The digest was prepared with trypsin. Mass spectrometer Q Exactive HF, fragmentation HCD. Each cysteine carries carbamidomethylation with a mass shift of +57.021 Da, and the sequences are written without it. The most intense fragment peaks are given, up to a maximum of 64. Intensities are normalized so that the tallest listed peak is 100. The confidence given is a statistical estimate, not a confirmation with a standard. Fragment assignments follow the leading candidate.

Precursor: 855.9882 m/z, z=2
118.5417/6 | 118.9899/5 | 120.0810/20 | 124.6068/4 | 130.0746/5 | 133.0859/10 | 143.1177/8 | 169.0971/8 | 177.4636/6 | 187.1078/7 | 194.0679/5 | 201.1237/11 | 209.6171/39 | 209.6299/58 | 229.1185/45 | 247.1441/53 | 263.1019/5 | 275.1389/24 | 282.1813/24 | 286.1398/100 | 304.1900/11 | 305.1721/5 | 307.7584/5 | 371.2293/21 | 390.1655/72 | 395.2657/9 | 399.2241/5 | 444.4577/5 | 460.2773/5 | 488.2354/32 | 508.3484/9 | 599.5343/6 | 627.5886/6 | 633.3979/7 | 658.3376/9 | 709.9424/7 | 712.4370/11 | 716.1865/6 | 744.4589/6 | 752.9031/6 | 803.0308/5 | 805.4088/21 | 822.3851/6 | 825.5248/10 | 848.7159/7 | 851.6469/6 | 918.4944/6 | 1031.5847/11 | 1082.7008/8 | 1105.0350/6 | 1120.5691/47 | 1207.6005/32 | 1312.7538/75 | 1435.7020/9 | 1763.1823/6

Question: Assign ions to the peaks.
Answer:
488.2354,y_4
658.3376,y_6
805.4088,y_7
918.4944,y_8
1031.5847,y_9
1312.7538,y_12
229.1185,b_2
286.1398,b_3
399.2241,b_4
201.1237,a_2
371.2293,a_4
282.1813,int. IPA
395.2657,int. IPAI
508.3484,int. PAIIL
120.0810,imm F

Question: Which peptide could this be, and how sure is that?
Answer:
1) DLGIPAIILFGIPEDK (99%)

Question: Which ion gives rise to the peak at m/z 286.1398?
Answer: mz=286.1398; ion=b_3; description=the first 3 residues (DLG), charge 1+